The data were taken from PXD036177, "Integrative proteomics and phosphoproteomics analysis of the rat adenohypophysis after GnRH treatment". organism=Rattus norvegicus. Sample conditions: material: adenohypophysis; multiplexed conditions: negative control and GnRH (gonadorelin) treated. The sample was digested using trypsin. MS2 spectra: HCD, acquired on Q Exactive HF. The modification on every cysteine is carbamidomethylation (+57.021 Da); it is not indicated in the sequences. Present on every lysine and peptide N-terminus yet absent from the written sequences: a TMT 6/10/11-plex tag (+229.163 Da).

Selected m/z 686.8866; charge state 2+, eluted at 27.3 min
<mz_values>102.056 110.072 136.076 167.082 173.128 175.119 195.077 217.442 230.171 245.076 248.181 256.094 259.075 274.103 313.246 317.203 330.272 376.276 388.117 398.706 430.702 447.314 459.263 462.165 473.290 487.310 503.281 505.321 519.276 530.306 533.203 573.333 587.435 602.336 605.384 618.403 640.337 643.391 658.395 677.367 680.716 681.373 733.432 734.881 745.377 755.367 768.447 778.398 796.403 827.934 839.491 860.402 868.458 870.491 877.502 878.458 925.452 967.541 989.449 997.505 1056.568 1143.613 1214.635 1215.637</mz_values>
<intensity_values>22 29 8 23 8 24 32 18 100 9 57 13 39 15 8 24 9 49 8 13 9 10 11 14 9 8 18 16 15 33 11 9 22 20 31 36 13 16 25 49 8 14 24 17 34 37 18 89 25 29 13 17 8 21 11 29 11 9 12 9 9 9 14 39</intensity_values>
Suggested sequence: SWHDIEK (0.99)
Modifications: only the fixed ones | Elemental formula: C57[13C]8H99N13[15N]2O17 | Calculated monoisotopic mass: 1371.7552 Da | Error: +2.5 ppm | Cleavages seen: 6 of 6 | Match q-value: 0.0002
Labelled peaks: 376.276 is y1, 505.321 is y2, 618.403 is y3, 733.432 is y4, 870.491 is y5, 1056.568 is y6, 317.203 is b1, 503.281 is b2, 640.337 is b3, 755.367 is b4, 868.458 is b5, 997.505 is b6, 487.310 is y2-H2O, 102.056 is immonium E, 110.072 is immonium H, 230.171 is tag ion